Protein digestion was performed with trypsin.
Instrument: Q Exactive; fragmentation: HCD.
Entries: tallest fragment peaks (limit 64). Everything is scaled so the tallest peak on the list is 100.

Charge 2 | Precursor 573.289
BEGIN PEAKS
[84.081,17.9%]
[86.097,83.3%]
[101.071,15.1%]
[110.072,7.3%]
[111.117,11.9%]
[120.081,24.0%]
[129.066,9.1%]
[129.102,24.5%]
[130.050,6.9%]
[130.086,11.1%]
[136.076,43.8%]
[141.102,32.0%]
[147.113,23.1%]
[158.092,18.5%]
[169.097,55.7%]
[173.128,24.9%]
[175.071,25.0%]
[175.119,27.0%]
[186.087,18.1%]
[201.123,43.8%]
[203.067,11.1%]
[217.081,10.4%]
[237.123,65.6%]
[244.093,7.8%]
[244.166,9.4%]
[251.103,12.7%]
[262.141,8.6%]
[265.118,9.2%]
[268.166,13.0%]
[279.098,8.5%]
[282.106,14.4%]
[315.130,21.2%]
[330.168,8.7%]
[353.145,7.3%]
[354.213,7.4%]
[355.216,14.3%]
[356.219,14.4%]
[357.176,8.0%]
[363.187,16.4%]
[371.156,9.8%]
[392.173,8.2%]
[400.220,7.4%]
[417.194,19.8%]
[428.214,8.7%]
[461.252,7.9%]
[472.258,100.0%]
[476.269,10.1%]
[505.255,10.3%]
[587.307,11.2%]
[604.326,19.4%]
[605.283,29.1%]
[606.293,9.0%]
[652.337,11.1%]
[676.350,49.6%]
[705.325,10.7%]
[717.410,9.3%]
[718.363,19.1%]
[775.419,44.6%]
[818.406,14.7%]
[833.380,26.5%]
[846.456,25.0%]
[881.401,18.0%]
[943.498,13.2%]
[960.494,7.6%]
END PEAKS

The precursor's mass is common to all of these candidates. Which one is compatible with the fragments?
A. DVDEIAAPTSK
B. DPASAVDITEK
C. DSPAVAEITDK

C, peptide DSPAVAEITDK.

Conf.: 99%
Peak annotations: y9²⁺ (472.258), L/I immonium (86.097), y6 (676.350), y7 (775.419), a2 (175.071), y8 (846.456), y1-H2O (129.102), y1 (147.113), K-NH3 immonium (84.081), y3 (363.187), b3-H2O (282.106), PAV internal (268.166), y5-H2O (587.307), b2 (203.067), y1-NH3 (130.086), y4 (476.269), b4 (371.156), y6-NH3²⁺ (330.168), y2 (262.141), b4-H2O (353.145)